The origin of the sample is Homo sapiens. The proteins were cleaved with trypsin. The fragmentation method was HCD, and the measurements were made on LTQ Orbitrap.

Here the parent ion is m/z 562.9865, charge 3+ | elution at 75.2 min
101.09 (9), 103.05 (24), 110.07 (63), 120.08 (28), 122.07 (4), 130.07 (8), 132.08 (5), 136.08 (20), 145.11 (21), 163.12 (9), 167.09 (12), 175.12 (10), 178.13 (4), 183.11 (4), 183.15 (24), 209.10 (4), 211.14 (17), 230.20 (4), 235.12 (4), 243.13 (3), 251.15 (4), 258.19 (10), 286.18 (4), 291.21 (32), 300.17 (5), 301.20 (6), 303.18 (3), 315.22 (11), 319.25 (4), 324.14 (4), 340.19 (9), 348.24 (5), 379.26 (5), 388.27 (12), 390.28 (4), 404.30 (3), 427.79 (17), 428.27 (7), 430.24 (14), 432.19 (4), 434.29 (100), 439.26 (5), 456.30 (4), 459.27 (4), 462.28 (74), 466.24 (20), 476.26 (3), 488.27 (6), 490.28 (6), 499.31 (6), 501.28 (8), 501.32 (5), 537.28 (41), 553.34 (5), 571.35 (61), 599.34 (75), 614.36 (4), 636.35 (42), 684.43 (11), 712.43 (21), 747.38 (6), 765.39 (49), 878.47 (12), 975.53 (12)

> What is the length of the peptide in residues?
13 residues.

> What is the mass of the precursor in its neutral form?
Applying (m/z − 1.00728) × 3 yields 1685.938 Da.

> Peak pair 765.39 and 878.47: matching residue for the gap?
Here the gap is 113.08, a match for leucine or isoleucine (L/I) with its residue mass of 113.08.

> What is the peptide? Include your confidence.
(itraq4)-LGFHLPLEVAYQR
Certainty: 0.99

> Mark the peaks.
a3: 434.29
b4: 599.34
b3: 462.28
immonium H: 110.07
a4: 571.35
y6: 765.39
y5: 636.35
y4: 537.28
immonium F: 120.08
int(LP-CO): 183.15
intact tag: 145.11
b5: 712.43
y3: 466.24
immonium Y: 136.08
int(LP): 211.14
y7: 878.47
y8: 975.53
a5: 684.43
b2: 315.22
b1: 258.19
y1: 175.12
int(PLE): 340.19
y8++: 488.27
y6-H2O: 747.38
int(PLEV): 439.26
b4++: 300.17
a1: 230.20
int(HL): 251.15
y2: 303.18
int(LE): 243.13

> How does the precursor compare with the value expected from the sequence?
Referenced to the computed m/z of 562.9864, the error is +0.1 ppm.

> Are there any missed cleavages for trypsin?
Zero missed sites.